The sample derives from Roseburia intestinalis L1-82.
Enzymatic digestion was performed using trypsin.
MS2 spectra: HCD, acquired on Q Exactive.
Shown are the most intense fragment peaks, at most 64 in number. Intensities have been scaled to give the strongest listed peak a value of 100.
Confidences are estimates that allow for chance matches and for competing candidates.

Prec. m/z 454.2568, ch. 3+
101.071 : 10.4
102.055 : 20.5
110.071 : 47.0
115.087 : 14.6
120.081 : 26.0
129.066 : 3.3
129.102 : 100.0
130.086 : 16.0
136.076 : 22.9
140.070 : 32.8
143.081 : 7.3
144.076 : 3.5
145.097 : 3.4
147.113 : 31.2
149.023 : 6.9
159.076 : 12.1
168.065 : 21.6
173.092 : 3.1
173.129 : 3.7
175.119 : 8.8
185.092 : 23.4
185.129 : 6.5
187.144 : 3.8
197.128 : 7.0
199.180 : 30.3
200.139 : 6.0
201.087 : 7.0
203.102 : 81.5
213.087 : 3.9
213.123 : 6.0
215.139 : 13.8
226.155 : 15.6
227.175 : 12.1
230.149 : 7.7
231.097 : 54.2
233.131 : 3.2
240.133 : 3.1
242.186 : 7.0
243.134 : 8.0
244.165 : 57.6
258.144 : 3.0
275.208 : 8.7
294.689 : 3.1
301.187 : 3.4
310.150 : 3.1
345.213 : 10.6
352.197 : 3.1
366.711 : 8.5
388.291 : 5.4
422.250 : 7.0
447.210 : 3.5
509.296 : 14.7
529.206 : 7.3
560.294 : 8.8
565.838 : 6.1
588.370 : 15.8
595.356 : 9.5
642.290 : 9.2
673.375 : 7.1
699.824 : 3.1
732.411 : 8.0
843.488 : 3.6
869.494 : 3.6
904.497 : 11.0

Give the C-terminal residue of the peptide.
Lysine, i.e. K.

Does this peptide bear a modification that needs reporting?
None.

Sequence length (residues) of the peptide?
12 residues in total.

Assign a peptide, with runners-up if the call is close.
TELLTAHHITPK (0.99)

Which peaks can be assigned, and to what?
| m/z | ion |
|---|---|
| 147.113 | y1 +K |
| 244.165 | y2 +P |
| 345.213 | y3 +T |
| 595.356 | y5 +HI |
| 732.411 | y6 +H |
| 366.711 | y6++ |
| 904.497 | y8 +TA |
| 509.296 | y9++ +L |
| 565.838 | y10++ +L |
| 231.097 | b2 +TE |
| 129.102 | y1-H2O |
| 130.086 | y1-NH3 |
| 226.155 | y2-H2O |
| 213.087 | b2-H2O |
| 203.102 | a2 |
| 310.150 | internal-TAH |
| 352.197 | internal-HIT |
| 447.210 | internal-TAHH |
| 102.055 | immonium E |
| 110.071 | immonium H |

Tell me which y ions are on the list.
y1, y2, y3, y5, y6, y8, y9 and y10.

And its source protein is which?
Bifunctional protein FolD (folD, C7G6F4), residues 26 to 37.

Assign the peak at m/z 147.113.
What appears at m/z 147.113 is y1, namely the last residue (K), charge 1+.

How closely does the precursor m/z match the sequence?
The m/z should be 454.2576 in theory, so the error is -1.8 ppm.